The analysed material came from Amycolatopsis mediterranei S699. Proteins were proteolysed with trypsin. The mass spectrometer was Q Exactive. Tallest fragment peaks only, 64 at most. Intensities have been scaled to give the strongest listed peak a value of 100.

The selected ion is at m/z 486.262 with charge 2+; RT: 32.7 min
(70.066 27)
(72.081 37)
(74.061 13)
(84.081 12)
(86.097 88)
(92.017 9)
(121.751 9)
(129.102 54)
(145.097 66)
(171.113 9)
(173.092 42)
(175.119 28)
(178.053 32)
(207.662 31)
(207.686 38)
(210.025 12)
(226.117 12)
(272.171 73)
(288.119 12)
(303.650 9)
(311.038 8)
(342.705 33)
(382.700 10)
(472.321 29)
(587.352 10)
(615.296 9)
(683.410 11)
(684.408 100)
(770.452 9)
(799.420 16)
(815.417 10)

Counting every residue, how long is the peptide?
The peptide is 9 residues long.

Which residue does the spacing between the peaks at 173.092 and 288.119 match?
Difference 115.027, in line with aspartate (D) (residue mass 115.027).

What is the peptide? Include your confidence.
TADPDLALR
Est. probability: 0.99

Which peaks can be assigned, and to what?
mz,ion
70.066,Imm-P
74.061,a1
86.097,Imm-L/I
145.097,a2
173.092,b2
175.119,y1
288.119,b3
342.705,y6²⁺
472.321,y4
587.352,y5
684.408,y6

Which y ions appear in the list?
y1, y4, y5 and y6.

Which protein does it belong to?
Bifunctional glutamine synthetase adenylyltransferase/adenylyl-removing enzyme (glnE, A0A9R0NSC0), residues 50 to 58.

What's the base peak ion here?
m/z 684.408 is due to y6, that is, the last 6 residues (PDLALR), charge 1+.

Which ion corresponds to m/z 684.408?
The peak at m/z 684.408 comes from y6, that is, the last 6 residues (PDLALR), charge 1+.